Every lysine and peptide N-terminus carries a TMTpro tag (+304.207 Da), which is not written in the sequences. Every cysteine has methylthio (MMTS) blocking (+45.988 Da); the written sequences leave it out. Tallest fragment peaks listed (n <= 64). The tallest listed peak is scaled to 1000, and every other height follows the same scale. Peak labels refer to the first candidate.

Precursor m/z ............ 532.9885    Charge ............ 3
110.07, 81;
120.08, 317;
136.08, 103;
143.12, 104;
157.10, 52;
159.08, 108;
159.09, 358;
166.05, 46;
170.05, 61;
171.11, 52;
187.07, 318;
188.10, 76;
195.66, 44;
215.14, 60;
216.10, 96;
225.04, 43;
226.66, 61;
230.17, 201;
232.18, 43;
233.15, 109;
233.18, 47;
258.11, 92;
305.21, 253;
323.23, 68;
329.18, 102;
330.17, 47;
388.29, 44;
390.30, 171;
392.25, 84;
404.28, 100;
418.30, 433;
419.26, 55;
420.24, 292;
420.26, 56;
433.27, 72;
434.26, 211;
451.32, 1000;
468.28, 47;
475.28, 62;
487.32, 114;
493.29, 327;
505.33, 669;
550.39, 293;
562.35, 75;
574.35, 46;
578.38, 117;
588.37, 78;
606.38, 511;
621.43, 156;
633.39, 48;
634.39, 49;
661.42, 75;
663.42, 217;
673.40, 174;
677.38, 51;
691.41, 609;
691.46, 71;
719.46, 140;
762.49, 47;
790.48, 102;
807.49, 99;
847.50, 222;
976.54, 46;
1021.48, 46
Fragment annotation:
143.12 → AV-CO internal
157.10 → VG internal
159.08 → GE-CO internal
159.09 → immonium W
171.11 → AV internal
187.07 → GE internal
258.11 → GEA internal
305.21 → whole tag
390.30 → a1
418.30 → b1
451.32 → y1
487.32 → b2-H2O
505.33 → b2
550.39 → y2
621.43 → y3
663.42 → a3
673.40 → b3-H2O
691.41 → b3
762.49 → a4
790.48 → b4
807.49 → y5
847.50 → b5
976.54 → b6
Best candidate: ISWVGEAVK
Estimated probability: 99%
Formula: C62[13C]14H123N13[15N]4O19; Theoretical neutral mass: 1595.9532 Da; Precursor mass error: -6.0 ppm; Backbone bonds with an ion: 8 of 8; Source protein: DNA (cytosine-5)-methyltransferase 1 (DNMT1, P26358); Position in protein: 731-739; Protein's organism: Homo sapiens; Measured neutral mass: 1595.944 Da; Order taken from the database: none

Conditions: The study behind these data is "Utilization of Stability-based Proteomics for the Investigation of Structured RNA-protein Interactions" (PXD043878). Species sampled: Homo sapiens. Conditions of this sample: strain: LNCaP; material: nuclear lysate. The peptides come from proteins digested with trypsin. The instrument in this experiment was Orbitrap Exploris 480; ions were fragmented by HCD.